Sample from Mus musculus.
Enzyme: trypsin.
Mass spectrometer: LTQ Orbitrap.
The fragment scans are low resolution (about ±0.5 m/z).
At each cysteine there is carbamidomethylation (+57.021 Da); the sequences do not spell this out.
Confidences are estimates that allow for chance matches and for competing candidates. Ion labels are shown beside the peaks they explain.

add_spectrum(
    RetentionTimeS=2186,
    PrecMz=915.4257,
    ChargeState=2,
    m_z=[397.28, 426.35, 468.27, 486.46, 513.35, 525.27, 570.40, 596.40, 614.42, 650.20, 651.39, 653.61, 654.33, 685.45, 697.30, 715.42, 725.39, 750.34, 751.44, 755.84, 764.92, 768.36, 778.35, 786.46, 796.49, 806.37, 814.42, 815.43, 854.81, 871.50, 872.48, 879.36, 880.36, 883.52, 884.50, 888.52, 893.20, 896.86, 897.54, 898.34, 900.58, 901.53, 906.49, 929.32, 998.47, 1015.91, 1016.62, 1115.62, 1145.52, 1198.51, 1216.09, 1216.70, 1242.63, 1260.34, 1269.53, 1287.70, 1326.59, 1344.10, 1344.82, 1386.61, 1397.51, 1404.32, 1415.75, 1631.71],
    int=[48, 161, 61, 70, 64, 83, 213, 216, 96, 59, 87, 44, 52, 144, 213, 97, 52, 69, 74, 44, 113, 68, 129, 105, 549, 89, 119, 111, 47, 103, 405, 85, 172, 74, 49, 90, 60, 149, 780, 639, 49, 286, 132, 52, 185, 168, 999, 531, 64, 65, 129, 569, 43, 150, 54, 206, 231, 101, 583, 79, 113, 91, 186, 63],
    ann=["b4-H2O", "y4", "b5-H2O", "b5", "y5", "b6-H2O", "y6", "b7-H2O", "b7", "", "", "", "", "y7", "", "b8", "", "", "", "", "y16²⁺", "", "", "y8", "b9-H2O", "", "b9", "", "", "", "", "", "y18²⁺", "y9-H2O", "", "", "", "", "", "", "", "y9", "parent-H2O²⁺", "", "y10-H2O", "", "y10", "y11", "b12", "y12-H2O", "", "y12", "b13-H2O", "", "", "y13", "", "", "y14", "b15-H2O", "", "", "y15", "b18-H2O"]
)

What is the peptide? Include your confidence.
1. AETLAGATVDDTDGSSGTR[Label:13C(6)] (secure, 99%)

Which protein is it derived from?
FH1/FH2 domain-containing protein 1 (Fhod1, Q6P9Q4), residues 467 to 485.

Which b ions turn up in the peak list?
b5, b7, b8, b9 and b12.